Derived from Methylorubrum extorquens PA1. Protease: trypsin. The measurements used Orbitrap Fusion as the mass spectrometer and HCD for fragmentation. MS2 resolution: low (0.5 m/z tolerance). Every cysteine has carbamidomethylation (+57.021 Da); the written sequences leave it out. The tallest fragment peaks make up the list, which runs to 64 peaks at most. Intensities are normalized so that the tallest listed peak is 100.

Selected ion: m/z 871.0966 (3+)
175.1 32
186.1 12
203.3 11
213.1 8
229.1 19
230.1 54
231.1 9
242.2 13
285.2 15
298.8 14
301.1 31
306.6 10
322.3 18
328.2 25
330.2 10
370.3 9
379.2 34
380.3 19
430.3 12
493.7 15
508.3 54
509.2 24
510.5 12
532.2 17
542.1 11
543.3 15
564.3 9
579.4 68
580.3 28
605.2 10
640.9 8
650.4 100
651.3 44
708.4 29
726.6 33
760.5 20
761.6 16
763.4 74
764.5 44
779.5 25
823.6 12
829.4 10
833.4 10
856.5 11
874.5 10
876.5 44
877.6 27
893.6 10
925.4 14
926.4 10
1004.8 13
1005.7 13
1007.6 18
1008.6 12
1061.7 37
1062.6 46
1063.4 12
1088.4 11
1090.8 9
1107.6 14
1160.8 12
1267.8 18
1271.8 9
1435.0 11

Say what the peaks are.
m/z 650.4: y(6)
m/z 763.4: y(7)
m/z 579.4: y(5) or b(5)
m/z 230.1: b(2)
m/z 508.3: y(4)
m/z 651.3: y(6) M+1
m/z 764.5: y(7) M+1
m/z 876.5: y(8)
m/z 1061.7: y(10)
m/z 379.2: y(3)
m/z 726.6: b(13)²⁺
m/z 175.1: y(1)
m/z 301.1: b(3)
m/z 708.4: b(6)
m/z 877.6: y(8) M+1
m/z 779.5: b(7)
m/z 509.2: y(4) M+1
m/z 1007.6: b(9)
m/z 322.3: y(2)
m/z 1160.8: y(11)
m/z 430.3: b(4)-H2O
m/z 1008.6: b(9) M+1
m/z 874.5: b(8)-H2O
m/z 213.1: b(2)-NH3

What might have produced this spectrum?
1) TQAFMEALDVDETVGQLLAAEGFR (secure, 99%)

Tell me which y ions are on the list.
y1, y2, y3, y4, y6, y7, y8, y10 and y11.

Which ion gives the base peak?
The identity of the m/z 650.4 peak is y(6): the last 6 residues (AAEGFR), charge 1+.